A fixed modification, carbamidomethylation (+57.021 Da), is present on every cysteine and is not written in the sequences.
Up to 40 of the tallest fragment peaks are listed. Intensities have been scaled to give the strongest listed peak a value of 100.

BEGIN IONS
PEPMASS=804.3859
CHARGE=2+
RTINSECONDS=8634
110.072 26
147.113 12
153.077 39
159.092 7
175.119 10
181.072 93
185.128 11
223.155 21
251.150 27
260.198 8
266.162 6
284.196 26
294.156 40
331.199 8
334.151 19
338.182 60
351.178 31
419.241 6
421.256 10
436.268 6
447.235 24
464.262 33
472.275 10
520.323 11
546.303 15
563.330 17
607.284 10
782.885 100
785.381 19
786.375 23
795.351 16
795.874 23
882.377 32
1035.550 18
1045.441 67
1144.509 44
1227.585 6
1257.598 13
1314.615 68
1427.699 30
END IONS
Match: [Carbamyl]-HIGLVYSGMGPDYR (high, 99%)
Chemical formula: C71H106N20O21S; Calculated mass: 1606.7562 Da; Error: +0.6 ppm; Explained intensity: 66%; Bond coverage: 10 of 13; Protein match: Proteasome subunit alpha type-2 (PSMA2, P25787); Position in protein: 71-84; Species: Homo sapiens; Precursor neutral mass: 1606.757 Da; Order taken from the database: G8-M9, G10-D12
Fragment matches: y1 +R at 175.119, y2 +Y at 338.182, y5 +GPD at 607.284, y7 +GM at 795.351, y8 +S at 882.377, y9 +Y at 1045.441, y10 +V at 1144.509, y11 +L at 1257.598, y12 +G at 1314.615, y13 +I at 1427.699, b1 +[Carbamyl]-H at 181.072, b2 +I at 294.156, b3 +G at 351.178, b4 +L at 464.262, b5 +V at 563.330, a1 at 153.077, a2 at 266.162, a4 at 436.268, precursor-NH3^2 at 795.874, internal IGL at 284.196, imm. H at 110.072

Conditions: The sample originates from Homo sapiens. Recorded for this sample: material: cells; strain: 143B.TK- and its rho0 derivative (mixed); method: SILAC labelling, Q Exactive; silac mix: rho0 cells versus parental 143B.TK- cells. Enzyme: trypsin. Fragment ions were generated by HCD.